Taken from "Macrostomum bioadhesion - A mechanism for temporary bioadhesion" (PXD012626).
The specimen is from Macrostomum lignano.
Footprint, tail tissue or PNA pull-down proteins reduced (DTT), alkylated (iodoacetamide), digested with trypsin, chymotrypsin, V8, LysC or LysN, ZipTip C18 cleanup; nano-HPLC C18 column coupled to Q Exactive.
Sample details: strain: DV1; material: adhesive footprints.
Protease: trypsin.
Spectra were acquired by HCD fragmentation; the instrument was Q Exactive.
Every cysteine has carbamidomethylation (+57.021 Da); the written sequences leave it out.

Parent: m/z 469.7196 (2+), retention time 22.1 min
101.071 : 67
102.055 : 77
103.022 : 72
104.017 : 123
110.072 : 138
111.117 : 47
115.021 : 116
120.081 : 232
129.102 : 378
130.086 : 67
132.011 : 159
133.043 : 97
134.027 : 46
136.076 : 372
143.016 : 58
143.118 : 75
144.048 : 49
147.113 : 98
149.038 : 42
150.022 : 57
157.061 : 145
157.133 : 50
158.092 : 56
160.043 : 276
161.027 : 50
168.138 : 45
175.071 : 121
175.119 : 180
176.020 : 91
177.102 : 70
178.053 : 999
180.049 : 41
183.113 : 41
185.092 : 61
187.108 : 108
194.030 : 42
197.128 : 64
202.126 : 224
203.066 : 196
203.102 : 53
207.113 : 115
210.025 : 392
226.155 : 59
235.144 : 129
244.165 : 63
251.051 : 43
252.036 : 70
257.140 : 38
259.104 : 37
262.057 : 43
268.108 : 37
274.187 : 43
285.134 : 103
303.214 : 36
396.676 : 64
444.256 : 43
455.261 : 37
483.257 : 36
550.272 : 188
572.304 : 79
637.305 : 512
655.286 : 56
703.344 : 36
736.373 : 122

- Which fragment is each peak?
  637.305 y6, 120.081 immonium F, 203.066 b2, 550.272 y5, 175.119 y1, 736.373 y7, 175.071 a2, 158.092 y1-NH3, 259.104 internal SGN

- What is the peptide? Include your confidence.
  - SDVSGNFGR, probability 98%

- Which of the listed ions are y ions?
  y1, y5, y6 and y7.

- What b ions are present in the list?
  b2.

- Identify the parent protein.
  Annexin (A0A1I8JGD2), residues 138 to 146 (not unique: other genes encoding it, 1).

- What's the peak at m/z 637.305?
  At m/z 637.305 the ion is y6, which denotes the last 6 residues (SGNFGR), charge 1+.